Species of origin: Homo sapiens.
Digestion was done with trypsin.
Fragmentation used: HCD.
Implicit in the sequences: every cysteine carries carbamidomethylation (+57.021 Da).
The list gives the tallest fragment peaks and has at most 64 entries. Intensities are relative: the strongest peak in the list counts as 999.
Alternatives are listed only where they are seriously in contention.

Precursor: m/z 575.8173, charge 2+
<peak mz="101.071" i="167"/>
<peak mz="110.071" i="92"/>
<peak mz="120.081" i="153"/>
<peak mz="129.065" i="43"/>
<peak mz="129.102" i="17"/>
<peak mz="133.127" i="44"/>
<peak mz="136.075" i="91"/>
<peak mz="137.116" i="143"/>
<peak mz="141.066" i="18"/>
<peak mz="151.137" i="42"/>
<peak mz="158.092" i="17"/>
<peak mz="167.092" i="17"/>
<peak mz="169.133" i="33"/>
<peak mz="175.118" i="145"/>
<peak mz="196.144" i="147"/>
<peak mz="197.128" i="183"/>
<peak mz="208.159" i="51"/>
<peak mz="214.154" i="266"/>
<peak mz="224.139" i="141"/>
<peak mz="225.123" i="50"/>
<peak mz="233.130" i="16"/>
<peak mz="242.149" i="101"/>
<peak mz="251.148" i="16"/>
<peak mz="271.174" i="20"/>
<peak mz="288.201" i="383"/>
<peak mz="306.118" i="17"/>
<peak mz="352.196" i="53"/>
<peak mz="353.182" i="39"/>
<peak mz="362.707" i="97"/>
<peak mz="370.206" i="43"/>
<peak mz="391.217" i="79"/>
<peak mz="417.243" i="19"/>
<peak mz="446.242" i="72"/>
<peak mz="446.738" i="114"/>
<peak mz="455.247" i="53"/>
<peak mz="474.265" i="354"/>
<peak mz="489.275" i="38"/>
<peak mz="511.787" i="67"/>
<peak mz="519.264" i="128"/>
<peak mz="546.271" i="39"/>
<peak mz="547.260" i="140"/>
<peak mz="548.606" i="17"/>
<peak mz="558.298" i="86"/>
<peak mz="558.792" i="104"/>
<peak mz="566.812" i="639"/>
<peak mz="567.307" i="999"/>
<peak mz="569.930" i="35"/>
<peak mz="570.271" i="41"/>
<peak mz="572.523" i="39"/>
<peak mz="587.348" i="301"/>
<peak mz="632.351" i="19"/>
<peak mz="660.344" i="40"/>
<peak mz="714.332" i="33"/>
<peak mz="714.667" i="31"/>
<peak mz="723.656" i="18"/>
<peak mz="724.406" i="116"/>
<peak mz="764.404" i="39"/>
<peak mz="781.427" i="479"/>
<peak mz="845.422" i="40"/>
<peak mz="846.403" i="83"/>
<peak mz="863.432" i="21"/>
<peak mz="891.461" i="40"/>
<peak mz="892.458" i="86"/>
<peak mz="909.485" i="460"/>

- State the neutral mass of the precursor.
  1149.620 Da, the result of (m/z minus 1.00728) times 2.

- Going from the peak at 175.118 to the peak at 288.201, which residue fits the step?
  For a gap of 113.083, the match is leucine or isoleucine (L/I), with residue mass 113.084.

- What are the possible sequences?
  QLQGHLGEIR
Assignment confidence: 99%
Runners-up: none

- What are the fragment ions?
  * 175.118 = y1
* 288.201 = y2
* 417.243 = y3
* 474.265 = y4
* 587.348 = y5
* 724.406 = y6
* 362.707 = y6 2+
* 781.427 = y7
* 391.217 = y7 2+
* 909.485 = y8
* 455.247 = y8 2+
* 511.787 = y9 2+
* 242.149 = b2
* 370.206 = b3
* 863.432 = b8
* 158.092 = y1-NH3
* 271.174 = y2-NH3
* 764.404 = y7-NH3
* 892.458 = y8-NH3
* 446.242 = y8-H2O 2+
* 224.139 = b2-H2O
* 225.123 = b2-NH3
* 352.196 = b3-H2O
* 353.182 = b3-NH3
* 546.271 = b5-H2O
* 547.260 = b5-NH3
* 660.344 = b6-NH3
* 845.422 = b8-H2O
* 846.403 = b8-NH3
* 101.071 = a1
* 214.154 = a2
* 566.812 = precursor-H2O 2+
* 567.307 = precursor-NH3 2+
* 251.148 = int(HL)
* 110.071 = H immonium

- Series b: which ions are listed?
  b2, b3 and b8.

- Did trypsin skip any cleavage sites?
  None.

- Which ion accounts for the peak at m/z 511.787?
  m/z 511.787 is due to y9 2+, that is, the last 9 residues (LQGHLGEIR), charge 2+.

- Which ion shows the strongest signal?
  The signal at m/z 567.307 corresponds to precursor-NH3 2+, namely the whole peptide after loss of ammonia.